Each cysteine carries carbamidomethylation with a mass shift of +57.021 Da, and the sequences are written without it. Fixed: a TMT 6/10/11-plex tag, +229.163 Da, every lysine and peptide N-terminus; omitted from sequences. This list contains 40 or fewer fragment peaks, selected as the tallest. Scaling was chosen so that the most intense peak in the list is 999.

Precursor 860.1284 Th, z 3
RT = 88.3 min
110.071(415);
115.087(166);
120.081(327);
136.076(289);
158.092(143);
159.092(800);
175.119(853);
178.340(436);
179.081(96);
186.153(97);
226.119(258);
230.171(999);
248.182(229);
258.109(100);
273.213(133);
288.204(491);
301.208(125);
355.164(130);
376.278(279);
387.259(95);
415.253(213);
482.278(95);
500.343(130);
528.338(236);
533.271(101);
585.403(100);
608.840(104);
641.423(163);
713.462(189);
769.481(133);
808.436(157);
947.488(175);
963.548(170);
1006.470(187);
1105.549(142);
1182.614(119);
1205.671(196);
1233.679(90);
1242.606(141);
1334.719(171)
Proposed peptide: ANLLQAEIEELRATLEQTER with a sodium ion in place of a proton (+21.982 Da); the site is not settled
Estimated probability: 0.90
Neutral mass: 2577.363 Da
Peaks accounted for: 230.171 [cleaved tag]; 175.119 [y1]; 528.338 [b3]; 415.253 [b2]; 1205.671 [a9]; 947.488 [y8]; 641.423 [b4]; 158.092 [y1-NH3]; 273.213 [a1]; 769.481 [b5]; 500.343 [a3]; 301.208 [b1]; 608.840 [y10²⁺]; 533.271 [y4]; 387.259 [a2]; 1233.679 [b9]

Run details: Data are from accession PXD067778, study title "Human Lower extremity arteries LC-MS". Sample origin: Homo sapiens. The study screens proteins in lower extremity arteries from patients with type 2 diabetes and from non-diabetic controls to find therapeutic targets for diabetic vascular complications. Three diabetic and three control artery samples, obtained at amputation, were labelled with a 6-plex TMT and measured together in repeated injections. Experimental condition: material: lower extremity artery. Proteins were subjected to digestion with trypsin. Instrument used: TripleTOF 5600. Fragmentation used: HCD.